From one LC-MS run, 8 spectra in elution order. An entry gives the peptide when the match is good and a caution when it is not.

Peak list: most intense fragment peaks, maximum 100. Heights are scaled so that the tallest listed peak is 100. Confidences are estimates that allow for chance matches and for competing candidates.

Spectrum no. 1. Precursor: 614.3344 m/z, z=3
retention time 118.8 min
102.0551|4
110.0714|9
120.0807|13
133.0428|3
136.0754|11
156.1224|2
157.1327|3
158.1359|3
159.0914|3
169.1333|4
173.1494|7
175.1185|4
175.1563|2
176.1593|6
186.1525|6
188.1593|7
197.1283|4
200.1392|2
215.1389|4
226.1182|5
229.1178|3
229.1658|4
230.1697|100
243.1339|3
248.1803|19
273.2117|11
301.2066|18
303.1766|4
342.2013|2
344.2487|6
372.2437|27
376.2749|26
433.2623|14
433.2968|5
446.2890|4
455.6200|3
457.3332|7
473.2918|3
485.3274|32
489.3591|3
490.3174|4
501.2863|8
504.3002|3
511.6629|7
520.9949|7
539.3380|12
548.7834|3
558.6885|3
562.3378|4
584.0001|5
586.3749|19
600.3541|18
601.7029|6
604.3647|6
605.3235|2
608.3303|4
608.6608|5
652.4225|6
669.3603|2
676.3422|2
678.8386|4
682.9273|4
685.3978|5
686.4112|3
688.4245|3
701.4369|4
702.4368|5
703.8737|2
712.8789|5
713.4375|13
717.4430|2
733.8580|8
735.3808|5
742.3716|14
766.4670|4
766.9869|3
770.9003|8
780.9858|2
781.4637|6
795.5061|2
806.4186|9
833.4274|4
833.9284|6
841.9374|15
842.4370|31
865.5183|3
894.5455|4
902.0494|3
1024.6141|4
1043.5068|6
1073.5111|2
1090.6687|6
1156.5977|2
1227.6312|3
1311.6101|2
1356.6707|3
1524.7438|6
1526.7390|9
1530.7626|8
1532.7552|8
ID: no confident match

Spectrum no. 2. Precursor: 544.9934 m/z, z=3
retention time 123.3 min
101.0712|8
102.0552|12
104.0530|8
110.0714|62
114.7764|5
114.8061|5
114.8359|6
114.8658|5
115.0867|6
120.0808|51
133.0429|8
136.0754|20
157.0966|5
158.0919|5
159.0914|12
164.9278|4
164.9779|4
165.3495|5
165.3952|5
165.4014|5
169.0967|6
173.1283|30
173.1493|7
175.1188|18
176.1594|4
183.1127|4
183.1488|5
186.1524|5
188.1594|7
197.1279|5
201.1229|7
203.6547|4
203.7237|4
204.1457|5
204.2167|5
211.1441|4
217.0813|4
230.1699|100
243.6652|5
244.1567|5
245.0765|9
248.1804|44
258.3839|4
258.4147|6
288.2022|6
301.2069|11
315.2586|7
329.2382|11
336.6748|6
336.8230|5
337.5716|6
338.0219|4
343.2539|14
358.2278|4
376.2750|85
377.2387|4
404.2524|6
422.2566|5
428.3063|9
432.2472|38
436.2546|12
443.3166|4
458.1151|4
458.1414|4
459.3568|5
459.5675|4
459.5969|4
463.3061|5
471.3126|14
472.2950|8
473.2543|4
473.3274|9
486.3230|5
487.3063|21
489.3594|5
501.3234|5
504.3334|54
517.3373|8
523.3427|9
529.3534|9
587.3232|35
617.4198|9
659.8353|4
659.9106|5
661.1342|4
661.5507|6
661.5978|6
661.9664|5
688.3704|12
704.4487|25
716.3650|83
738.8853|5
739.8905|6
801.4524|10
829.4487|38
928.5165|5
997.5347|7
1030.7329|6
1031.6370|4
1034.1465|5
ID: [+229.1629]-LEDELVSLQK[+229.1629] via the M+1 peak, 0.99
Mods: a TMT 6/10/11-plex tag on the N-terminus and a TMT 6/10/11-plex tag on K10
Share of listed intensity explained: 44%
Bonds covered: 9 of 9
Peaks accounted for: 376.2750 [y1], 504.3334 [y2], 617.4198 [y3], 704.4487 [y4], 343.2539 [b1], 472.2950 [b2], 587.3232 [b3], 716.3650 [b4], 829.4487 [b5], 928.5165 [b6], 486.3230 [y2-H2O], 487.3063 [y2-NH3], 244.1567 [y2-NH3^2], 997.5347 [b7-H2O], 315.2586 [a1], 688.3704 [a4], 801.4524 [a5], 101.0712 [imm(Q)], 102.0552 [imm(E)], 230.1699 [tag ion]

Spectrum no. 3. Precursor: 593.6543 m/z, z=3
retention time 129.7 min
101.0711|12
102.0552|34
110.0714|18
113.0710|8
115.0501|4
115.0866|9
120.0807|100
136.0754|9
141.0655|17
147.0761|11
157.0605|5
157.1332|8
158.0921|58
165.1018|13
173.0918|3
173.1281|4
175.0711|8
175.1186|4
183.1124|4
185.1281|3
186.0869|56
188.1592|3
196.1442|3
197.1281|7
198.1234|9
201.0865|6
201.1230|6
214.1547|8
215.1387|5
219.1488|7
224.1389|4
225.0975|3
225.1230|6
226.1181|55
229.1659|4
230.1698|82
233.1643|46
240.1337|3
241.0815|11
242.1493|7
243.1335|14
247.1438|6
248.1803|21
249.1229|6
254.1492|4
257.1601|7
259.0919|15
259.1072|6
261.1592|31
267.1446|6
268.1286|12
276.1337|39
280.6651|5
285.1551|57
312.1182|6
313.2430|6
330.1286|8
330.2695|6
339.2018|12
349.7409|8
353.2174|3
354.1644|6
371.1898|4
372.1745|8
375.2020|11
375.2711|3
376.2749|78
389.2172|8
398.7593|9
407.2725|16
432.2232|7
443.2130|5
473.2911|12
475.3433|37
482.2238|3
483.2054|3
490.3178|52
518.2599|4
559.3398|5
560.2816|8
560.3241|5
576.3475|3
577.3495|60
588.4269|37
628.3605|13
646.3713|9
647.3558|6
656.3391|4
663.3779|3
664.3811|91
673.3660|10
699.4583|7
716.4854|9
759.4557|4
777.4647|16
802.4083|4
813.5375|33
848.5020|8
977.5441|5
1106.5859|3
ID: NAVFQLEEALSSNK[+229.1629], 0.99
Mods: a TMT 6/10/11-plex tag on K14
Share of listed intensity explained: 68%
Bonds covered: 12 of 13
Peaks accounted for: 376.2749 [y1], 490.3178 [y2], 577.3495 [y3], 664.3811 [y4], 777.4647 [y5], 848.5020 [y6], 977.5441 [y7], 1106.5859 [y8], 186.0869 [b2], 285.1551 [b3], 432.2232 [b4], 560.2816 [b5], 673.3660 [b6], 802.4083 [b7], 473.2911 [y2-NH3], 559.3398 [y3-H2O], 560.3241 [y3-NH3], 280.6651 [y3-NH3^2], 646.3713 [y4-H2O], 647.3558 [y4-NH3], 759.4557 [y5-H2O], 267.1446 [b3-H2O], 268.1286 [b3-NH3], 656.3391 [b6-NH3], 158.0921 [a2], 257.1601 [a3], 147.0761 [SS-CO internal], 157.0605 [SS-H2O internal], 157.1332 [AL-CO internal], 173.0918 [EA-CO internal], 173.1281 [LS-CO internal], 175.0711 [SS internal], 183.1124 [LS-H2O internal], 185.1281 [AL internal], 201.0865 [EA internal], 201.1230 [LS internal], 214.1547 [QL-CO internal], 215.1387 [LE-CO internal], 219.1488 [VF-CO internal], 225.1230 [LE-H2O internal], 241.0815 [EE-H2O internal], 242.1493 [QL internal], 243.1335 [LE internal], 247.1438 [VF internal], 259.0919 [EE internal], 276.1337 [FQ internal], 312.1182 [EEA-H2O internal], 330.1286 [EEA internal], 354.1644 [LEE-H2O internal], 371.1898 [QLE internal], 372.1745 [LEE internal], 375.2020 [VFQ internal], 389.2172 [FQL internal], 443.2130 [LEEA internal], 518.2599 [FQLE internal], 101.0711 [imm(Q)], 102.0552 [imm(E)], 120.0807 [imm(F)], 230.1698 [tag ion]

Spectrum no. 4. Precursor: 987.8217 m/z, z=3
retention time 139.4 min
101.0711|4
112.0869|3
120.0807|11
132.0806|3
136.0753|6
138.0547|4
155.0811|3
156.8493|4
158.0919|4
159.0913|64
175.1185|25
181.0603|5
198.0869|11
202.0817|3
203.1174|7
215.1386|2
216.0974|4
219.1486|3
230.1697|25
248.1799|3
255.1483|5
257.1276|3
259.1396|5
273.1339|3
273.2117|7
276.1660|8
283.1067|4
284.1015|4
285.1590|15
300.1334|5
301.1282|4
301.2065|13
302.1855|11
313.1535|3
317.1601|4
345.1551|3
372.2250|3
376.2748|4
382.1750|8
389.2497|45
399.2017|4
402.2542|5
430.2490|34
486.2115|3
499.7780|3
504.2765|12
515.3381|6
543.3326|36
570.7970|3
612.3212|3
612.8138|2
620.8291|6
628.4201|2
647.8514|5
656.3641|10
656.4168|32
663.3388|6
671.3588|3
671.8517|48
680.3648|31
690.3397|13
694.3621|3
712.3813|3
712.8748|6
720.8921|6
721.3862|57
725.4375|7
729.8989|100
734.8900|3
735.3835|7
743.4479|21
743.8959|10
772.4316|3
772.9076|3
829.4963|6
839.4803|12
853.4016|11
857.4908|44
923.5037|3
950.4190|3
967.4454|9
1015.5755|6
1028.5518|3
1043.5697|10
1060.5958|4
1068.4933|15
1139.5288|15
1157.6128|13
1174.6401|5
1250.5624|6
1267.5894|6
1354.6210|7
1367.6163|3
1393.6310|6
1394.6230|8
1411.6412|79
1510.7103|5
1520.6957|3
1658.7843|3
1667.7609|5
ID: [+229.1629]-AEILSNWNM[+15.9949]FVGSQATNYGEDLTR, 0.90
Mods: a TMT 6/10/11-plex tag on the N-terminus and oxidation on M9
Share of listed intensity explained: 60%
Bonds covered: 22 of 23
Peaks accounted for: 175.1185 [y1], 276.1660 [y2], 389.2497 [y3], 504.2765 [y4], 317.1601 [y5^2], 690.3397 [y6], 853.4016 [y7], 967.4454 [y8], 1068.4933 [y9], 1139.5288 [y10], 1267.5894 [y11], 1354.6210 [y12], 1411.6412 [y13], 1510.7103 [y14], 301.2065 [b1], 430.2490 [b2], 543.3326 [b3], 656.4168 [b4], 743.4479 [b5], 857.4908 [b6], 1043.5697 [b7], 1157.6128 [b8], 158.0919 [y1-NH3], 259.1396 [y2-NH3], 372.2250 [y3-NH3], 950.4190 [y8-NH3], 1250.5624 [y11-NH3], 1393.6310 [y13-H2O], 1394.6230 [y13-NH3], 725.4375 [b5-H2O], 839.4803 [b6-H2O], 273.2117 [a1], 402.2542 [a2], 515.3381 [a3], 628.4201 [a4], 829.4963 [a6], 1015.5755 [a7], 198.0869 [SQ-H2O internal], 202.0817 [SN internal], 215.1386 [LT internal], 216.0974 [SQ internal], 273.1339 [NW-CO internal], 301.1282 [NW internal], 101.0711 [imm(Q)], 112.0869 [imm(R-NH3)], 120.0807 [imm(F)], 136.0753 [imm(Y)], 159.0913 [imm(W)], 230.1697 [tag ion]

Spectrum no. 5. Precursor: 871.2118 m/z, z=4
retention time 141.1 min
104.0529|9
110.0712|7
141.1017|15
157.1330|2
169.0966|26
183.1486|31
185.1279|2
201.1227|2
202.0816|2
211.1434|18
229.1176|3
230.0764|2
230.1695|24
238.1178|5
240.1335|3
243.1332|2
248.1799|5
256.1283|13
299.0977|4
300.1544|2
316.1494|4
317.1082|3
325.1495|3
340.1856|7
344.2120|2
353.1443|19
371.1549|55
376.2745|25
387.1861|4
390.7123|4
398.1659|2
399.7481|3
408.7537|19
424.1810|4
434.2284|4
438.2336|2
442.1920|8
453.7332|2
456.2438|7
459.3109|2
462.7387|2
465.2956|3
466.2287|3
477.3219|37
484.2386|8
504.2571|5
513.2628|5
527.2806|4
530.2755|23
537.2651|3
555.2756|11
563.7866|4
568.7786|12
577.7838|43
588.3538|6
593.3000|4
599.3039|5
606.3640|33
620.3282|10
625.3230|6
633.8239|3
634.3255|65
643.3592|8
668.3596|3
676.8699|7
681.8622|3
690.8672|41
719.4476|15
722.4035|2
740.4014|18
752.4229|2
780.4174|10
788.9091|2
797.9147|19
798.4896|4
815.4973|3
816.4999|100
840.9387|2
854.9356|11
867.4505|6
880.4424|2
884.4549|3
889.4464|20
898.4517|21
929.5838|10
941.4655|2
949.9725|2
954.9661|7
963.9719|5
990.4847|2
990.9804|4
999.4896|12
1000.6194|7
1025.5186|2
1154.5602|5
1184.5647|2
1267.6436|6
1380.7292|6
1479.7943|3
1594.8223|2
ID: [+229.1629]-NADLHSGTELIVDNSMAPASDLALPLETK[+229.1629] via the M+1 peak, 0.99
Mods: a TMT 6/10/11-plex tag on the N-terminus and a TMT 6/10/11-plex tag on K29
Share of listed intensity explained: 89%
Bonds covered: 24 of 28
Peaks accounted for: 376.2745 [y1], 477.3219 [y2], 606.3640 [y3], 719.4476 [y4], 816.4999 [y5], 408.7537 [y5^2], 929.5838 [y6], 465.2956 [y6^2], 1000.6194 [y7], 344.2120 [b1], 530.2755 [b3], 643.3592 [b4], 780.4174 [b5], 390.7123 [b5^2], 867.4505 [b6], 434.2284 [b6^2], 462.7387 [b7^2], 1025.5186 [b8], 513.2628 [b8^2], 1154.5602 [b9], 577.7838 [b9^2], 1267.6436 [b10], 634.3255 [b10^2], 1380.7292 [b11], 690.8672 [b11^2], 1479.7943 [b12], 740.4014 [b12^2], 1594.8223 [b13], 797.9147 [b13^2], 854.9356 [b14^2], 898.4517 [b15^2], 963.9719 [b16^2], 999.4896 [b17^2], 1184.5647 [b21^2], 459.3109 [y2-H2O], 588.3538 [y3-H2O], 798.4896 [y5-H2O], 399.7481 [y5-H2O^2], 453.7332 [b7-H2O^2], 504.2571 [b8-H2O^2], 568.7786 [b9-H2O^2], 625.3230 [b10-H2O^2], 681.8622 [b11-H2O^2], 788.9091 [b13-H2O^2], 889.4464 [b15-H2O^2], 954.9661 [b16-H2O^2], 990.4847 [b17-H2O^2], 990.9804 [b17-NH3^2], 752.4229 [a5], 141.1017 [AP-CO internal], 157.1330 [LA-CO internal], 169.0966 [AP internal], 183.1486 [LP-CO internal], 185.1279 [LA internal], 201.1227 [DL-CO internal], 202.0816 [NS internal], 211.1434 [LP internal], 229.1176 [DL internal], 230.0764 [DN internal], 238.1178 [PAS-H2O internal], 240.1335 [APA internal], 243.1332 [EL internal], 256.1283 [PAS internal], 299.0977 [DNS-H2O internal], 300.1544 [ADL internal], 316.1494 [SDL internal], 317.1082 [DNS internal], 340.1856 [PLE internal], 371.1549 [PASD internal], 387.1861 [ASDL internal], 484.2386 [PASDL internal], 555.2756 [PASDLA internal], 104.0529 [imm(M)], 110.0712 [imm(H)], 230.1695 [tag ion]

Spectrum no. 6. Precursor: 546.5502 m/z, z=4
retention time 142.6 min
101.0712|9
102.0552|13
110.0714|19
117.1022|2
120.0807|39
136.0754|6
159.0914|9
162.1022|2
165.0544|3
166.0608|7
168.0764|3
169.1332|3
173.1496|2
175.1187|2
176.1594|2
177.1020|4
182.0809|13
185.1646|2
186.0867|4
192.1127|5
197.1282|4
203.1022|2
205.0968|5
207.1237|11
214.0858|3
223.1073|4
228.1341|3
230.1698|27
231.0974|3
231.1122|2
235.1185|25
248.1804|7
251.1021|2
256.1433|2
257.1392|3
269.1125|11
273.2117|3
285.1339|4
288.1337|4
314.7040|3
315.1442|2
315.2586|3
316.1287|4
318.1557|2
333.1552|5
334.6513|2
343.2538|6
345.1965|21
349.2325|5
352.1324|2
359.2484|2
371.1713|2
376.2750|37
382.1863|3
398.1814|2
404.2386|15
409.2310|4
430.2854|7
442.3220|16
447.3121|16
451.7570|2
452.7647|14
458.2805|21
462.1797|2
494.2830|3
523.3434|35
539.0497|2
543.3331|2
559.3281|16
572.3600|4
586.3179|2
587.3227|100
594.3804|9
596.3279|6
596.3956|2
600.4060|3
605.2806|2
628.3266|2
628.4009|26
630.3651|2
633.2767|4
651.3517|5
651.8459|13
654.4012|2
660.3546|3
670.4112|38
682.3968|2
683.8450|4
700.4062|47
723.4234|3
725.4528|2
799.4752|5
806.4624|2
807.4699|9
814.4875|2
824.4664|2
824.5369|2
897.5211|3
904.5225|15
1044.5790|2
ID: [+229.1629]-DLELVQGFM[+15.9949]PHFFK[+229.1629] via the M+1 peak, 0.99
Mods: a TMT 6/10/11-plex tag on the N-terminus, oxidation on M9 and a TMT 6/10/11-plex tag on K14
Share of listed intensity explained: 67%
Bonds covered: 11 of 13
Peaks accounted for: 376.2750 [y1], 523.3434 [y2], 670.4112 [y3], 807.4699 [y4], 404.2386 [y4^2], 904.5225 [y5], 452.7647 [y5^2], 628.3266 [y8^2], 345.1965 [b1], 458.2805 [b2], 587.3227 [b3], 700.4062 [b4], 799.4752 [b5], 359.2484 [y1-NH3], 596.3279 [y8-CH4SO^2], 683.8450 [y9-NH3^2], 682.3968 [b4-H2O], 430.2854 [a2], 559.3281 [a3], 177.1020 [GF-CO internal], 186.0867 [QG internal], 205.0968 [GF internal], 207.1237 [PH-CO internal], 228.1341 [VQ internal], 235.1185 [PH internal], 257.1392 [HF-CO internal], 285.1339 [HF internal], 333.1552 [QGF internal], 352.1324 [GFM[+15.9949] internal], 382.1863 [PHF internal], 101.0712 [imm(Q)], 102.0552 [imm(E)], 110.0714 [imm(H)], 120.0807 [imm(F)], 230.1698 [tag ion]

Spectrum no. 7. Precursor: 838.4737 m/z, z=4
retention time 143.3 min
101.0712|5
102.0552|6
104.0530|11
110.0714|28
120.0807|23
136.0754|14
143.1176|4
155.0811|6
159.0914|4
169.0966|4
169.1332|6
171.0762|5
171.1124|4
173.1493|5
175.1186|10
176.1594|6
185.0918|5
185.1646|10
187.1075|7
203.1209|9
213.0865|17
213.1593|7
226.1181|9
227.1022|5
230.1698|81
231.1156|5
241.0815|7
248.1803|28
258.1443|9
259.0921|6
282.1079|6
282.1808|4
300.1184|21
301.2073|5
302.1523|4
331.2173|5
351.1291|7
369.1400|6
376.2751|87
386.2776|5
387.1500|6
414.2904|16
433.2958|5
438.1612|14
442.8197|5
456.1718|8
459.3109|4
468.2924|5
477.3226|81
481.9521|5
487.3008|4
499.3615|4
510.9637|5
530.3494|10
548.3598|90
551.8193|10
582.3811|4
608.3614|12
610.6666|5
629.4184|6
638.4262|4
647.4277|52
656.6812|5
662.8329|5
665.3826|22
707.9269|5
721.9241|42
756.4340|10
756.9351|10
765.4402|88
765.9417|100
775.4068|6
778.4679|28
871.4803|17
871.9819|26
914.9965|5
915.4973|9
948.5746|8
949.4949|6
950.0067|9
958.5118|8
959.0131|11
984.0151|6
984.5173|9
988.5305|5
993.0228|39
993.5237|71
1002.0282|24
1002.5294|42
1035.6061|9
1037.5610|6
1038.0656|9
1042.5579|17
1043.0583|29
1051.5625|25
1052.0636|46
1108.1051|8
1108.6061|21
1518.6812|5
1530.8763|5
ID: [+229.1629]-TGPMK[+229.1629]EINLSPDSSSVIVSGLMVATK[+229.1629] via the M+2 peak, 0.99
Mods: a TMT 6/10/11-plex tag on the N-terminus, a TMT 6/10/11-plex tag on K5 and a TMT 6/10/11-plex tag on K26
Share of listed intensity explained: 79%
Bonds covered: 20 of 25
Peaks accounted for: 376.2751 [y1], 477.3226 [y2], 548.3598 [y3], 647.4277 [y4], 778.4679 [y5], 948.5746 [y7], 1035.6061 [y8], 331.2173 [b1], 487.3008 [b5^2], 551.8193 [b6^2], 608.3614 [b7^2], 665.3826 [b8^2], 721.9241 [b9^2], 765.4402 [b10^2], 871.4803 [b12^2], 914.9965 [b13^2], 958.5118 [b14^2], 1002.0282 [b15^2], 1051.5625 [b16^2], 1108.1051 [b17^2], 459.3109 [y2-H2O], 530.3494 [y3-H2O], 629.4184 [y4-H2O], 756.4340 [b10-H2O^2], 950.0067 [b14-NH3^2], 993.0228 [b15-H2O^2], 993.5237 [b15-NH3^2], 1042.5579 [b16-H2O^2], 1043.0583 [b16-NH3^2], 143.1176 [GL-CO internal], 155.0811 [GP internal], 169.0966 [SV-H2O internal], 171.1124 [GL internal], 185.0918 [SP internal], 185.1646 [VI-CO internal], 187.1075 [SV internal], 203.1209 [MV-CO internal], 213.0865 [PD internal], 213.1593 [VI internal], 231.1156 [MV internal], 258.1443 [SGL internal], 282.1079 [SPD-H2O internal], 300.1184 [SPD internal], 302.1523 [GLM internal], 387.1500 [SPDS internal], 102.0552 [imm(E)], 104.0530 [imm(M)], 230.1698 [tag ion], 756.9351 [b10-H2O^2 13C], 765.9417 [b10^2 13C], 871.9819 [b12^2 13C], 915.4973 [b13^2 13C], 959.0131 [b14^2 13C], 1002.5294 [b15^2 13C], 1052.0636 [b16^2 13C], 1108.6061 [b17^2 13C]

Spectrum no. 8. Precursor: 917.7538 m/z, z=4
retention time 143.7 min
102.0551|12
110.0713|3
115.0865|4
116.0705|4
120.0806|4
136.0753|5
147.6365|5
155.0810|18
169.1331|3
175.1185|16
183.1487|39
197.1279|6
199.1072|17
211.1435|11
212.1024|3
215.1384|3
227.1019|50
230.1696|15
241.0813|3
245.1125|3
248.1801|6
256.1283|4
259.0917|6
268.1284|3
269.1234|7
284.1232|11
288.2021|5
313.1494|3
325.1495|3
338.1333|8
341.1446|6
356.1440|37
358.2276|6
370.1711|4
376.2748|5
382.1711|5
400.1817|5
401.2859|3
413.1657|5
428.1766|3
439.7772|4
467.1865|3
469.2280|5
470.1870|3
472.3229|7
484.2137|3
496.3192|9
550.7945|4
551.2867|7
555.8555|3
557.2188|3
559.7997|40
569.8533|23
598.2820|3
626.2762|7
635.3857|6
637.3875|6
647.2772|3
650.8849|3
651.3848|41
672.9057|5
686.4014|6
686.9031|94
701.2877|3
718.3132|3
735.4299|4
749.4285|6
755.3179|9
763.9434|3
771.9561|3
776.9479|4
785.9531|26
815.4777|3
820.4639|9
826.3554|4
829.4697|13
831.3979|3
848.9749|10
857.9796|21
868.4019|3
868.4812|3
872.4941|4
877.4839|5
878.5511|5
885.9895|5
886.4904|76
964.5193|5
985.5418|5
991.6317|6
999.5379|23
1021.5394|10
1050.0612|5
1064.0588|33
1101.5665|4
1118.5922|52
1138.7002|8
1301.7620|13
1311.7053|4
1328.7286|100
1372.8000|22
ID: [+229.1629]-QYK[+229.1629]LFYAPTSGGPEELVPIPGNTNYAILR via the M+1 peak, 0.99
Mods: a TMT 6/10/11-plex tag on the N-terminus and a TMT 6/10/11-plex tag on K3
Share of listed intensity explained: 87%
Bonds covered: 23 of 28
Peaks accounted for: 175.1185 [y1], 288.2021 [y2], 401.2859 [y3], 472.3229 [y4], 635.3857 [y5], 749.4285 [y6], 964.5193 [y8], 1021.5394 [y9], 1118.5922 [y10], 559.7997 [y10^2], 1328.7286 [y12], 358.2276 [b1], 878.5511 [b3], 439.7772 [b3^2], 991.6317 [b4], 496.3192 [b4^2], 1138.7002 [b5], 569.8533 [b5^2], 1301.7620 [b6], 651.3848 [b6^2], 1372.8000 [b7], 686.9031 [b7^2], 735.4299 [b8^2], 785.9531 [b9^2], 829.4697 [b10^2], 857.9796 [b11^2], 886.4904 [b12^2], 999.5379 [b14^2], 1064.0588 [b15^2], 1101.5665 [y10-NH3], 550.7945 [y10-H2O^2], 551.2867 [y10-NH3^2], 1311.7053 [y12-NH3], 776.9479 [b9-H2O^2], 820.4639 [b10-H2O^2], 848.9749 [b11-H2O^2], 877.4839 [b12-H2O^2], 155.0810 [GP internal], 169.1331 [VP-CO internal], 183.1487 [PI-CO internal], 197.1279 [VP internal], 199.1072 [PT internal], 211.1435 [PI internal], 212.1024 [GGP internal], 227.1019 [PE internal], 241.0813 [EE-H2O internal], 259.0917 [EE internal], 269.1234 [PGN internal], 284.1232 [GPE internal], 338.1333 [PEE-H2O internal], 341.1446 [GGPE internal], 356.1440 [PEE internal], 370.1711 [PGNT internal], 400.1817 [PTSGG internal], 413.1657 [GPEE internal], 469.2280 [PEEL internal], 484.2137 [PGNTN internal], 647.2772 [PGNTNY internal], 102.0551 [imm(E)], 120.0806 [imm(F)], 136.0753 [imm(Y)], 230.1696 [tag ion]

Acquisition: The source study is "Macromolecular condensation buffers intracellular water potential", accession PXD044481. Organism: Mus musculus. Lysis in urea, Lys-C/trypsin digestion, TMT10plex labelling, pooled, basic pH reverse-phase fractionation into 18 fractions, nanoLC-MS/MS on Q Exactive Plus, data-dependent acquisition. Digestion enzyme: trypsin. Fragmented using HCD.